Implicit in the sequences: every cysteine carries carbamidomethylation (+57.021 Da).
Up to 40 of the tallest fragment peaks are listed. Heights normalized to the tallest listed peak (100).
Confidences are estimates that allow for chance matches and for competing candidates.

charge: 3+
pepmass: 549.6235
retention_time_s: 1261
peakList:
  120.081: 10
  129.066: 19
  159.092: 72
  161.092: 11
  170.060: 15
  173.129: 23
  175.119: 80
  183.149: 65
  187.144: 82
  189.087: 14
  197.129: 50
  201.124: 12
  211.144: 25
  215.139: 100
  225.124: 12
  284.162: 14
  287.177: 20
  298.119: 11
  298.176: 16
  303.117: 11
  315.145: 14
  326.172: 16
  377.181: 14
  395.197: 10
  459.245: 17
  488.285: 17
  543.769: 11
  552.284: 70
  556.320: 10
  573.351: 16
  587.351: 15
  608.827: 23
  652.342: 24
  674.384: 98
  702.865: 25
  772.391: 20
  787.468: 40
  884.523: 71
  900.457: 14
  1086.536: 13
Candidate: EITSIWQTDELRR
ID confidence: 0.99
Alternative assignments: none found
Chemical formula: C71H115N21O24; Precursor error: +3.8 ppm; Matched intensity: 51%; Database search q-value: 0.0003; Observed mass: 1645.849 Da; Residues the ladder does not order: E1-I2, Q7-D9, E10-R12
Fragment assignments: y1 175.119, y4 573.351, y4++ 287.177, y7++ 459.245, y8++ 552.284, y9++ 608.827, y10++ 652.342, y11++ 702.865, y4-NH3 556.320, y6-NH3 772.391, y7-NH3 900.457, y8-NH3 1086.536, y8-NH3++ 543.769, b2-H2O 225.124, b3-H2O 326.172, a2 215.139, internal TS-CO 161.092, internal SI-CO 173.129, internal TS 189.087, internal SI 201.124, internal WQ 315.145, imm. W 159.092
Probably mixed in: TIPLSVIAER (2+, m/z 549.83): y4 488.285, y5 587.351, y6 674.384, y7 787.468, y8 884.523

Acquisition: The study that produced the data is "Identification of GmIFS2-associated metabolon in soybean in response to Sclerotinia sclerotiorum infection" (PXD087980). Material from Glycine max was analysed. Recorded for this sample: strain: Williams 82; material: stem; genotype: GmIFS2-YFP transgenic; treatment: Sclerotinia sclerotiorum infection; extract: anti-GFP co-immunoprecipitation. Enzymatic digestion was performed using trypsin. Mass spectrometer used: Q Exactive.